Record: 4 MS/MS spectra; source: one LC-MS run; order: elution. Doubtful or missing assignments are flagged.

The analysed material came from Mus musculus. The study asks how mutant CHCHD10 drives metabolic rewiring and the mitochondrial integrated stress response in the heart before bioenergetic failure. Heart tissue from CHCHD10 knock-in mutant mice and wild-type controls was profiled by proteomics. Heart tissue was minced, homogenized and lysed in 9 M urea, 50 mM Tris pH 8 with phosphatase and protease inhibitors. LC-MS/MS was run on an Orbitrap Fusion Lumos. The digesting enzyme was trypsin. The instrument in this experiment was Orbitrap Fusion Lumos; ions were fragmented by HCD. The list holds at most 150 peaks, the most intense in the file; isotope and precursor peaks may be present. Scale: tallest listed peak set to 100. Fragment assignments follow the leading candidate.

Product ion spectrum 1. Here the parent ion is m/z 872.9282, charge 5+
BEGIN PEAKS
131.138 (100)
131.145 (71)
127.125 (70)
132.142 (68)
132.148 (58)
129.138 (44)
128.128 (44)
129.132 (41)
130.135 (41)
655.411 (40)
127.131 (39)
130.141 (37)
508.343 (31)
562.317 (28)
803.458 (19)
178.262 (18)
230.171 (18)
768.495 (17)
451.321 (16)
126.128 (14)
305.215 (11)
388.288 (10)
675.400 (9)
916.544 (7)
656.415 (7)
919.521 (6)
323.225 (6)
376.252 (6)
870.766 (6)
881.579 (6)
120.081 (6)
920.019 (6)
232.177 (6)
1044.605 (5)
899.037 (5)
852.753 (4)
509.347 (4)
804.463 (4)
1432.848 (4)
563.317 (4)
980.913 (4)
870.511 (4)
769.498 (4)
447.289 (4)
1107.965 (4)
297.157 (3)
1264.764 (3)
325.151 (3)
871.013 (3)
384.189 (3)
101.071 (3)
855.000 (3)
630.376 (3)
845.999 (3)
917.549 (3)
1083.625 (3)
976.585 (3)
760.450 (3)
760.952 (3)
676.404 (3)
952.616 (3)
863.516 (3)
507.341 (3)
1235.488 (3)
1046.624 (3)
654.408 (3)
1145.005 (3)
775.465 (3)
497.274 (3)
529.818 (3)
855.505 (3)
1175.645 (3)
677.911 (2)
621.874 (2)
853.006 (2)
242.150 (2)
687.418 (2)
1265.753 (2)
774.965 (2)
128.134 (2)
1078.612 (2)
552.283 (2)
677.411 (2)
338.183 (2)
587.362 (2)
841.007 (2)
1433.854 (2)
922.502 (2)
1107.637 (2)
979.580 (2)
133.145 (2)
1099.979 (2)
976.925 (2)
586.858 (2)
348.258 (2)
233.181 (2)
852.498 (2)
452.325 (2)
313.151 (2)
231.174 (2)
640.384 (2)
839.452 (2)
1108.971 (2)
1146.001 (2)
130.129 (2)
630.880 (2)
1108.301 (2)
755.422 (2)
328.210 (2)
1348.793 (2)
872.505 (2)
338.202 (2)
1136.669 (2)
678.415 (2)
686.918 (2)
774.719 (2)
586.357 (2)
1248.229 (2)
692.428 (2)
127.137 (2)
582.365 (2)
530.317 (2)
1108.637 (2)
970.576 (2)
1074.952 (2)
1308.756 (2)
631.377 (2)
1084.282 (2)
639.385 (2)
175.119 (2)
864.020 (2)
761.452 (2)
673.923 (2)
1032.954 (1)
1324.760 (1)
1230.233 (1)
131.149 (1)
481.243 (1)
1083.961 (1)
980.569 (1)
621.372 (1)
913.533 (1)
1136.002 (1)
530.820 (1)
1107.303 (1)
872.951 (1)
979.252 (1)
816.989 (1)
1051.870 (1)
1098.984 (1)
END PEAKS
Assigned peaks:
451.321 → y1 +K[TMTpro]
508.343 → y2 +G
655.411 → y3 +F
328.210 → y3++
768.495 → y4 +L
881.579 → y5 +L
952.616 → y6 +A
1264.764 → y9 +PSQ
1432.848 → y11 +PA
376.252 → b1 +[TMTpro]-A
447.289 → b2 +A
562.317 → b3 +D
675.400 → b4 +L
803.458 → b5 +Q
916.544 → b6 +I
1044.605 → b7 +Q
1175.645 → b8 +M
855.000 → b10++ +TK[TMTpro]
919.521 → b11++ +E
976.585 → b15+++
1136.669 → b20+++
845.999 → b10-H2O++
348.258 → a1
775.465 → a5
242.150 → internal-LQ
313.151 → internal-PSQ
384.189 → internal-APSQ
481.243 → internal-PAPSQ
497.274 → internal-PSQAL
552.283 → internal-PAPSQA
760.450 → internal-TK[TMTpro]EP
101.071 → immonium Q
120.081 → immonium F
305.215 → intact tag
126.128 → reporter ion
127.125 → reporter ion
127.131 → reporter ion
127.137 → reporter ion
128.128 → reporter ion
128.134 → reporter ion
129.132 → reporter ion
129.138 → reporter ion
130.129 → reporter ion
130.135 → reporter ion
130.141 → reporter ion
131.138 → reporter ion
131.145 → reporter ion
131.149 → reporter ion
132.142 → reporter ion
132.148 → reporter ion
133.145 → reporter ion
452.325 → y1 M+1
509.347 → y2 M+1
563.317 → b3 M+1
656.415 → y3 M+1
676.404 → b4 M+1
677.411 → b4 M+2
678.415 → b4 M+3
761.452 → internal-TK[TMTpro]EP M+1
769.498 → y4 M+1
804.463 → b5 M+1
855.505 → b10++ M+1
917.549 → b6 M+1
920.019 → b11++ M+1
976.925 → b15+++ M+1
1433.854 → y11 M+1
Peptide candidates:
* [TMTpro]-AADLQIQMTK[TMTpro]EPQK[TMTpro]K[TMTpro]PAPSQALLFGK[TMTpro] isolated at M+1 | confident, 98%
Intensity explained: 81%

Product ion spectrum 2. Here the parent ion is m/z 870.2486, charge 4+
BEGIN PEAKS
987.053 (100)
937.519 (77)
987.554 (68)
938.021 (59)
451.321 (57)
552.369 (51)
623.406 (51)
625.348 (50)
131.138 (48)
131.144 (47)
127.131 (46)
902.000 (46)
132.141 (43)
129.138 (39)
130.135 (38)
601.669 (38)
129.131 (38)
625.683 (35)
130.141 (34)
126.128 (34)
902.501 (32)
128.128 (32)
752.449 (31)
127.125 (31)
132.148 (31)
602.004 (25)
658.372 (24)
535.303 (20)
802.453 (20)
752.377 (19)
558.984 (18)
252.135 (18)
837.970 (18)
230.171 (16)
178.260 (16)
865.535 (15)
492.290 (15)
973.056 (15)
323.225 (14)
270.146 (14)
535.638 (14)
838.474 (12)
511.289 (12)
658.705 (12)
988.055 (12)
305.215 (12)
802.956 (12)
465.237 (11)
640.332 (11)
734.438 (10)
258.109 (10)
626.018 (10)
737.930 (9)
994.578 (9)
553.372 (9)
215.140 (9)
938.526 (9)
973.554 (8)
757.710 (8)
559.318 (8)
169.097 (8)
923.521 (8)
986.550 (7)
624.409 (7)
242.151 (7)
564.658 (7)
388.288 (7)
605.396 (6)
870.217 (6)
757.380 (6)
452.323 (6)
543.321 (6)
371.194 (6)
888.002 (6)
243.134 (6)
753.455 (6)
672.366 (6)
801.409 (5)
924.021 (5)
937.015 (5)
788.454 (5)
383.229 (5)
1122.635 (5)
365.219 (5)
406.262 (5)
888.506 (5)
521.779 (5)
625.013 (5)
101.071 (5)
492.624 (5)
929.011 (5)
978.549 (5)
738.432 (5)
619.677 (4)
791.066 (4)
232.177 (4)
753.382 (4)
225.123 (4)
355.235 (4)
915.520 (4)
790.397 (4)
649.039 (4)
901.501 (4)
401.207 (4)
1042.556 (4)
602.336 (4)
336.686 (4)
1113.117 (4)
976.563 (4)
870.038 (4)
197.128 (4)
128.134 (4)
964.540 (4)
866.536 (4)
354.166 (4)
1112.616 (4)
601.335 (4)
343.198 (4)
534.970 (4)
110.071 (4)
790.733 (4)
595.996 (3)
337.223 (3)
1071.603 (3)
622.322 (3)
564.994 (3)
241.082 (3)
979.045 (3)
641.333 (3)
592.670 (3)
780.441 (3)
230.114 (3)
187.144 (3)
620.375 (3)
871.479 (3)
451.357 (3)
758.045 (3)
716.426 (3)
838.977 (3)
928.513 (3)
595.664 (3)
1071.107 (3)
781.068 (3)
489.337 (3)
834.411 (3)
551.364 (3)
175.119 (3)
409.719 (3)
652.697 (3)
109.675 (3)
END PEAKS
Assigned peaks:
451.321 → y1 +K[TMTpro]
552.369 → y2 +T
623.406 → y3 +A
752.449 → y4 +E
865.535 → y5 +L
994.578 → y6 +E
406.262 → b1 +[TMTpro]-T
543.321 → b2 +H
672.366 → b3 +E
336.686 → b3++
801.409 → b4 +E
401.207 → b4++
465.237 → b5++ +Q
1042.556 → b6 +L
521.779 → b6++
737.930 → b7++ +K[TMTpro]
492.290 → b7+++
802.453 → b8++ +E
535.303 → b8+++
837.970 → b9++ +A
558.984 → b9+++
902.000 → b10++ +Q
601.669 → b10+++
937.519 → b11++ +A
625.348 → b11+++
987.053 → b12++ +V
658.372 → b12+++
1071.107 → b14++ +PA
605.396 → y3-H2O
734.438 → y4-H2O
976.563 → y6-H2O
928.513 → b11-H2O++
929.011 → b11-NH3++
978.549 → b12-NH3++
1112.616 → b15-H2O++
169.097 → internal-PA
187.144 → internal-TL-CO
197.128 → internal-VP
215.140 → internal-TL
230.114 → internal-EQ-CO
242.151 → internal-QL
243.134 → internal-LQ[Deamidated]
252.135 → internal-PAT-H2O
258.109 → internal-EQ
270.146 → internal-PAT
371.194 → internal-EQL
383.229 → internal-PATL
101.071 → immonium Q
110.071 → immonium H
305.215 → intact tag
126.128 → reporter ion
127.125 → reporter ion
127.131 → reporter ion
128.128 → reporter ion
128.134 → reporter ion
129.131 → reporter ion
129.138 → reporter ion
130.135 → reporter ion
130.141 → reporter ion
131.138 → reporter ion
131.144 → reporter ion
132.141 → reporter ion
132.148 → reporter ion
452.323 → y1 M+1
492.624 → b7+++ M+1
535.638 → b8+++ M+1
553.372 → y2 M+1
559.318 → b9+++ M+1
602.004 → b10+++ M+1
602.336 → b10+++ M+2
624.409 → y3 M+1
625.683 → b11+++ M+1
626.018 → b11+++ M+2
658.705 → b12+++ M+1
738.432 → b7++ M+1
753.455 → y4 M+1
802.956 → b8++ M+1
838.474 → b9++ M+1
838.977 → b9++ M+2
866.536 → y5 M+1
902.501 → b10++ M+1
938.021 → b11++ M+1
938.526 → b11++ M+2
979.045 → b12-NH3++ M+1
987.554 → b12++ M+1
988.055 → b12++ M+2
1071.603 → b14++ M+1
1113.117 → b15-H2O++ M+1
Peptide candidates:
* [TMTpro]-THEEQLK[TMTpro]EAQAVPATLQ[Deamidated]ELEATK[TMTpro] | probable, 85%
* something else | unlikely, 15%
Intensity explained: 83%; From protein: Plectin (Plec, Q9QXS1)

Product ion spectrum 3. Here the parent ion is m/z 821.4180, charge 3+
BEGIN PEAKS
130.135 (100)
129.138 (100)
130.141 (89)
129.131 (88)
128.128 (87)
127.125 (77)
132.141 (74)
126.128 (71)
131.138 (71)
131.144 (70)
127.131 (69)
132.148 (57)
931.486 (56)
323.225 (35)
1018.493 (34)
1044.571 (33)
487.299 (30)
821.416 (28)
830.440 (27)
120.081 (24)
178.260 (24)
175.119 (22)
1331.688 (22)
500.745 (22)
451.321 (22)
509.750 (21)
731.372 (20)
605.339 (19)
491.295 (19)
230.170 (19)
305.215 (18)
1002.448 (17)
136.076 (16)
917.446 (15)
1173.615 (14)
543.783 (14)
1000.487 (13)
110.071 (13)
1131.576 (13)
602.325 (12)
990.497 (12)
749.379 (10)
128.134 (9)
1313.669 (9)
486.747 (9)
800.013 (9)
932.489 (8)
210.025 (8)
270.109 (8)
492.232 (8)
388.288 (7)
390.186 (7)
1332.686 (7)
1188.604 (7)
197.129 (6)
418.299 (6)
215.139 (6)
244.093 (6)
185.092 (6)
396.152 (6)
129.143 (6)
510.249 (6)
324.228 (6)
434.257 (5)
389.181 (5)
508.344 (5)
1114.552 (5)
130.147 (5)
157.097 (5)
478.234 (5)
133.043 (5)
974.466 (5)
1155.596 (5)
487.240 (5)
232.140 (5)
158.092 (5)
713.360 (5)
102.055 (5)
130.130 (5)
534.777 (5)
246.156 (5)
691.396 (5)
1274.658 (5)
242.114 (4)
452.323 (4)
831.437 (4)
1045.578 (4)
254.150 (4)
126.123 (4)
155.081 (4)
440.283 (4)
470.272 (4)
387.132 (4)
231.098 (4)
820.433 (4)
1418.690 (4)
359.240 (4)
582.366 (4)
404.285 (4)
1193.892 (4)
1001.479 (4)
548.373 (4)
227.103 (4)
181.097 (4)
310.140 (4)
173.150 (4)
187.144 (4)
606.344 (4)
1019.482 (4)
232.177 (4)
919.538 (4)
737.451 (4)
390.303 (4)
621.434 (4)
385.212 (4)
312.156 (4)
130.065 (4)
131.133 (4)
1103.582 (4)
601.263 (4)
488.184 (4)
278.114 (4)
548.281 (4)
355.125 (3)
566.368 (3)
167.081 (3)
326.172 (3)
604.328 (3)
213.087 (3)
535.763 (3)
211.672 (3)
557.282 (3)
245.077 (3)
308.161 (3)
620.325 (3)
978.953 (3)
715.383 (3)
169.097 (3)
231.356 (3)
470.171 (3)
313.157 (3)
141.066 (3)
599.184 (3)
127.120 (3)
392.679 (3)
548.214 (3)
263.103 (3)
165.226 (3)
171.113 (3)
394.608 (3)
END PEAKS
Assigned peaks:
175.119 → y1 +R
246.156 → y2 +A
359.240 → y3 +L
487.299 → y4 +Q
602.325 → y5 +D
731.372 → y6 +E
830.440 → y7 +V
931.486 → y8 +T
1044.571 → y9 +I
1173.615 → y10 +E
1274.658 → y11 +T
1331.688 → y12 +G
491.295 → b1 +[TMTpro]-W
605.339 → b2 +N
917.446 → b5 +TD[Dehydrated]N
1018.493 → b6 +T
1131.576 → b7 +L
1188.604 → b8 +G
1418.690 → b10 +TE
158.092 → y1-NH3
470.272 → y4-NH3
713.360 → y6-H2O
1155.596 → y10-H2O
1313.669 → y12-H2O
1000.487 → b6-H2O
1114.552 → b7-NH3
990.497 → a6
1103.582 → a7
171.113 → internal-LG
187.144 → internal-TL-CO
197.129 → internal-TL-H2O
213.087 → internal-TE-H2O
215.139 → internal-TL
231.098 → internal-TE
244.093 → internal-DQ
245.077 → internal-ED
102.055 → immonium E
305.215 → intact tag
126.123 → reporter ion
126.128 → reporter ion
127.120 → reporter ion
127.125 → reporter ion
127.131 → reporter ion
128.128 → reporter ion
128.134 → reporter ion
129.131 → reporter ion
129.138 → reporter ion
129.143 → reporter ion
130.130 → reporter ion
130.135 → reporter ion
130.141 → reporter ion
130.147 → reporter ion
131.133 → reporter ion
131.138 → reporter ion
131.144 → reporter ion
132.141 → reporter ion
132.148 → reporter ion
606.344 → b2 M+1
831.437 → y7 M+1
932.489 → y8 M+1
1045.578 → y9 M+1
1332.686 → y12 M+1
Peptide candidates:
* [TMTpro]-WNTD[Dehydrated]NTLGTEITVEDQLAR | possible, 50%
* [TMTpro]-WNT[Dehydrated]DNTLGTEITVEDQLAR | possible, 40%
The doubt is over which residue is modified.
From protein: Non-selective voltage-gated ion channel VDAC1 (Vdac1, Q60932)

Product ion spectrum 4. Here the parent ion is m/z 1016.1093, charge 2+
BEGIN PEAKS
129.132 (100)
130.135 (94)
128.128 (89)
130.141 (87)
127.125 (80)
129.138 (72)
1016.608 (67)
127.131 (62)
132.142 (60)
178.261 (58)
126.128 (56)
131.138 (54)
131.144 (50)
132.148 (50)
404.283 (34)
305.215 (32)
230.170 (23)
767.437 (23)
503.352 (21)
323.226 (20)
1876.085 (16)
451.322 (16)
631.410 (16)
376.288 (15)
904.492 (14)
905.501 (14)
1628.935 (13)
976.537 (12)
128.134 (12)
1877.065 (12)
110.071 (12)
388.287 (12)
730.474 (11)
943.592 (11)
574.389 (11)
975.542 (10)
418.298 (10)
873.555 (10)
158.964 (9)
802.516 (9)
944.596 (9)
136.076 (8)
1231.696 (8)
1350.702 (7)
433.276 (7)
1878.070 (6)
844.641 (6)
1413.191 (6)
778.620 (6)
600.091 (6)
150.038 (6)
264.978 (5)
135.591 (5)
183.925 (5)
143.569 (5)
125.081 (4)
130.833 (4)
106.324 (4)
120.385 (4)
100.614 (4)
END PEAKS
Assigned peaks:
767.437 → y3 +K[TMTpro]YH[Oxidation]
904.492 → y4 +H
975.542 → y5 +A
404.283 → b1 +[TMTpro]-V
503.352 → b2 +V
574.389 → b3 +A
631.410 → b4 +G
730.474 → b5 +V
943.592 → b8 +AAA
376.288 → a1
110.071 → immonium H
136.076 → immonium Y
305.215 → intact tag
126.128 → reporter ion
127.125 → reporter ion
127.131 → reporter ion
128.128 → reporter ion
128.134 → reporter ion
129.132 → reporter ion
129.138 → reporter ion
130.135 → reporter ion
130.141 → reporter ion
131.138 → reporter ion
131.144 → reporter ion
132.142 → reporter ion
132.148 → reporter ion
905.501 → y4 M+1
944.596 → b8 M+1
Peptide candidates:
* [TMTpro]-VVAGVAAALAHK[TMTpro]YH[Oxidation] | possible, 40%
* [TMTpro]-VVAGVAAALAH[Oxidation]K[TMTpro]YH | unlikely, 30%
* something else | unlikely, 30%
The doubt is over which residue is modified.